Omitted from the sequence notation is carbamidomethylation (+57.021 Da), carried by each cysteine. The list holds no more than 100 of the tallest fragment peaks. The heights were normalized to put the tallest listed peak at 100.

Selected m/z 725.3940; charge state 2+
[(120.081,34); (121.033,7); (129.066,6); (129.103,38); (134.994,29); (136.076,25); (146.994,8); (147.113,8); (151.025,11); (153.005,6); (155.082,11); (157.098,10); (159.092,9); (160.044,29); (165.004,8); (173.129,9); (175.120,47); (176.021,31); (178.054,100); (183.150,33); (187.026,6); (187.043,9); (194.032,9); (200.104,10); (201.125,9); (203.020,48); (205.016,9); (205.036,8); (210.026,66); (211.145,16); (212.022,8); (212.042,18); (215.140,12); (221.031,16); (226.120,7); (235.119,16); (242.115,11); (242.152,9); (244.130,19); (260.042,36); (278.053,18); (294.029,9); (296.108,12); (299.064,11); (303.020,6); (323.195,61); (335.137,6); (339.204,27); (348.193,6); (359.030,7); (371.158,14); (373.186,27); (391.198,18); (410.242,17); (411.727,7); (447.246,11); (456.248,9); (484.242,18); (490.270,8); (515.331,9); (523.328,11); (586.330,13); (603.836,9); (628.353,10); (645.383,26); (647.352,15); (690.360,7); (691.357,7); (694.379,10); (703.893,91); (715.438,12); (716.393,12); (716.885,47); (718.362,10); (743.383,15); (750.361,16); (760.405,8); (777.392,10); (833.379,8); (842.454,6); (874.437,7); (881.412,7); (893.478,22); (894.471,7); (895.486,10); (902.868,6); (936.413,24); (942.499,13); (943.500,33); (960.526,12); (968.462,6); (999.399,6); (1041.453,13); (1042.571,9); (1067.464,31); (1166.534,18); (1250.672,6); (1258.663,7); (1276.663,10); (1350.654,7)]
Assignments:
m/z 175.120: y1
m/z 645.383: y5
m/z 760.405: y6
m/z 960.526: y8
m/z 603.836: y10++
m/z 647.352: y11++
m/z 157.098: b1
m/z 244.130: b2
m/z 391.198: b3
m/z 490.270: b4
m/z 628.353: y5-NH3
m/z 743.383: y6-NH3
m/z 842.454: y7-NH3
m/z 943.500: y8-NH3
m/z 1042.571: y9-NH3
m/z 1276.663: y11-NH3
m/z 226.120: b2-H2O
m/z 373.186: b3-H2O
m/z 874.437: b8-H2O
m/z 129.103: a1
m/z 716.393: prec-H2O++
m/z 716.885: prec-NH3++
m/z 348.193: internal FVT
m/z 120.081: Imm-F
Potential peptides:
  [Carbamyl]-LSFVTVDSNLRR, probability 0.85
Modifications: carbamylation on the N-terminus
Formula: C62H104N20O20
Theoretical neutral mass: 1448.7736 Da
Explained intensity: 26%
Bond coverage: 7 of 11
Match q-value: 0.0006
Observed mass: 1448.773 Da

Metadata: Species of origin: Homo sapiens. The sample: material: conditioned medium; extract: GFP-trap immunoprecipitation after DTBP cross-linking. Cleavage enzyme: trypsin. The measurements used Q Exactive HF as the mass spectrometer and HCD for fragmentation.